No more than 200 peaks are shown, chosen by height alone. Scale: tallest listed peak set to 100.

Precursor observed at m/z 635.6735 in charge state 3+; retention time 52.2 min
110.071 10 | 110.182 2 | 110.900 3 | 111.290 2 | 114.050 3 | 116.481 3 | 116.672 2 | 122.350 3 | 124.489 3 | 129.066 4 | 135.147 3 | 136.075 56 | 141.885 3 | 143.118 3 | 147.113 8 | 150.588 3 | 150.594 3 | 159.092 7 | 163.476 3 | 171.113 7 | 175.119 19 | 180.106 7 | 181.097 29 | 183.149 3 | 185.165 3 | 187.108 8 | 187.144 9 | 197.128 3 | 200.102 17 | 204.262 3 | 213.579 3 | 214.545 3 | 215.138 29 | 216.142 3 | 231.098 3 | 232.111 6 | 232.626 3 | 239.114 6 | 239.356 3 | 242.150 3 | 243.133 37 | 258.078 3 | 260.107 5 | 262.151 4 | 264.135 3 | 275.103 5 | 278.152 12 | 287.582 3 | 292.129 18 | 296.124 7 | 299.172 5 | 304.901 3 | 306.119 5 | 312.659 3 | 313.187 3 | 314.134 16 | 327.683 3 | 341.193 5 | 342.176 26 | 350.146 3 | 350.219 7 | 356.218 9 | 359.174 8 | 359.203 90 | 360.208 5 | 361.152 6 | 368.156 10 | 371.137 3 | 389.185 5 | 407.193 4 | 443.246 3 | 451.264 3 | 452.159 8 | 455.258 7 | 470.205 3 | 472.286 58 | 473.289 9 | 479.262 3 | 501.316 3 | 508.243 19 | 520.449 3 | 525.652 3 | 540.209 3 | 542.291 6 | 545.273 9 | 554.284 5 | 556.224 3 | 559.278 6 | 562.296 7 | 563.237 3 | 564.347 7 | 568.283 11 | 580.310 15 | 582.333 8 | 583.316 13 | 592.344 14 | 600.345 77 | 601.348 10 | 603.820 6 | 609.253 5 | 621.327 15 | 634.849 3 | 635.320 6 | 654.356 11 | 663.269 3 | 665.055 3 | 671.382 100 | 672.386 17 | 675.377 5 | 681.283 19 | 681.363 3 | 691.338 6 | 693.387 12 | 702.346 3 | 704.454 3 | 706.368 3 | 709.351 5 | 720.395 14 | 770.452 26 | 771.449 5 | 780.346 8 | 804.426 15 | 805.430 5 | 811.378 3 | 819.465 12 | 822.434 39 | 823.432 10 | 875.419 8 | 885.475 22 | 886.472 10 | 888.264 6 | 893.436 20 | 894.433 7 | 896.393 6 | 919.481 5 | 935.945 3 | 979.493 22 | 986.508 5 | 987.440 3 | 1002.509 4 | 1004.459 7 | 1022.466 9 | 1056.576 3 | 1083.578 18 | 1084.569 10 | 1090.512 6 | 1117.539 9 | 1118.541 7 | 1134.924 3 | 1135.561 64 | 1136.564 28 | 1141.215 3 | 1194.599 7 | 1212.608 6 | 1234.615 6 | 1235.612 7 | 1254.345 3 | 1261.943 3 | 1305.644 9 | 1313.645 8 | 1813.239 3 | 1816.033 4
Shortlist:
1. IELVHTEPTDVAQLPSR, 99%
PTMs: none
Formula: C83H137N23O28
Precursor mass error: -0.9 ppm
Explained intensity: 61%
Bond coverage: 14 of 16
Species: Homo sapiens
Neutral mass: 1903.999 Da
Marked peaks: y6+ = 671.382 | y3+ = 359.203 | y5+ = 600.345 | b10+ = 1135.561 | y4+ = 472.286 | b7+ = 822.434 | b2+ = 243.133 | a2+ = 215.138 | b10+ isotope = 1136.564 | y3-NH3+ = 342.176 | y7+ = 770.452 | y8+ = 885.475 | y1+ = 175.119 | y10+ = 1083.578 | y6+ isotope = 672.386 | int(AQ) = 200.102 | int(PTD) = 314.134 | b7-H2O+ = 804.426 | b5+ = 592.344 | y5-NH3+ = 583.316 | b6+ = 693.387 | b10++ = 568.283 | y6-NH3+ = 654.356 | int(HTE) = 368.156 | y5+ isotope = 601.348 | imm(H) = 110.071 | y8+ isotope = 886.472 | b7+ isotope = 823.432 | y4+ isotope = 473.289 | b10-H2O+ = 1117.539 | b3+ = 356.218 | y5-H2O+ = 582.333 | int(PTD-H2O) = 296.124 | int(LVH) = 350.219 | b11+ isotope = 1235.612 | a5+ = 564.347 | y11-H2O+ = 1194.599 | y3++ = 180.106 | b10-H2O+ isotope = 1118.541 | int(VA) = 171.113 | y4-NH3+ = 455.258 | y10++ = 542.291 | b10-H2O++ = 559.278 | b11+ = 1234.615 | y11+ = 1212.608 | int(HT) = 239.114 | y7+ isotope = 771.449 | y3-H2O+ = 341.193 | y3+ isotope = 360.208 | int(VAQ) = 299.172 | b8+ = 919.481 | b6-H2O+ = 675.377 | b7-H2O+ isotope = 805.430 | y2+ = 262.151 | y8++ = 443.246 | a2+ isotope = 216.142 | int(QL) = 242.150 | int(LVHT) = 451.264 | int(HTE-H2O) = 350.146 | y6-NH3++ = 327.683 | int(ELVH) = 479.262 | int(AQL) = 313.187 | int(TE) = 231.098 | int(VA-CO) = 143.118

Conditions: The sample comes from Homo sapiens. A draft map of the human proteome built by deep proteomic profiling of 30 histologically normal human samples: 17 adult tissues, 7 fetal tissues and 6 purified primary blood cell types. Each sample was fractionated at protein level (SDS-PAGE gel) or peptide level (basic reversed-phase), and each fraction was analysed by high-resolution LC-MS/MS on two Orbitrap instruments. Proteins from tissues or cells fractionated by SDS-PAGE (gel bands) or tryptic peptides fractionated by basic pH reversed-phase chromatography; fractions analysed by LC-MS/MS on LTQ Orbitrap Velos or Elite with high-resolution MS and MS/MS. The sample: clinical group: histologically normal; time: adult; material: B cells; extract: basic reversed-phase peptide fractionation; method: basic reversed-phase fractionation, LTQ Orbitrap Elite; fraction: 07. Fragmentation mode: HCD.